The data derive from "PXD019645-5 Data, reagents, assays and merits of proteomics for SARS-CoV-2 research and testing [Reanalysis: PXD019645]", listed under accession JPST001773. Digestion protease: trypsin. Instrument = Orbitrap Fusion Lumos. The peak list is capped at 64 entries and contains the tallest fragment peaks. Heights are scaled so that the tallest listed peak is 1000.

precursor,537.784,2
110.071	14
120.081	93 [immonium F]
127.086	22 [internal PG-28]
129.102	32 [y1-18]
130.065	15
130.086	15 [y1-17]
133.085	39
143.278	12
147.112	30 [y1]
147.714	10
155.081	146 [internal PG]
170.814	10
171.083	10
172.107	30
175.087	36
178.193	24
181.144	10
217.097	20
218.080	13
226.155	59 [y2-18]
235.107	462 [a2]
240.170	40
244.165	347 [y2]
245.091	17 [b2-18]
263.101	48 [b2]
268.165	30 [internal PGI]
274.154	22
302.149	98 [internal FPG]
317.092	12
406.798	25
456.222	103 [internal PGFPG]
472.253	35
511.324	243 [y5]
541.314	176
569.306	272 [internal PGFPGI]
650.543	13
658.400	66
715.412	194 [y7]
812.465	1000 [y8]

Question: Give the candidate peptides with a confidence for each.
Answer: DFPGFPGIPK
Posterior probability: 99%
Could also be: -

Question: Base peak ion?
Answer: You are looking at y8 at m/z 812.465, which corresponds to the last 8 residues (PGFPGIPK), charge 1+.

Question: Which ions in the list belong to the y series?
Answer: y1, y2, y5, y7 and y8.

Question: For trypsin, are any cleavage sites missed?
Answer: Missed sites: 0.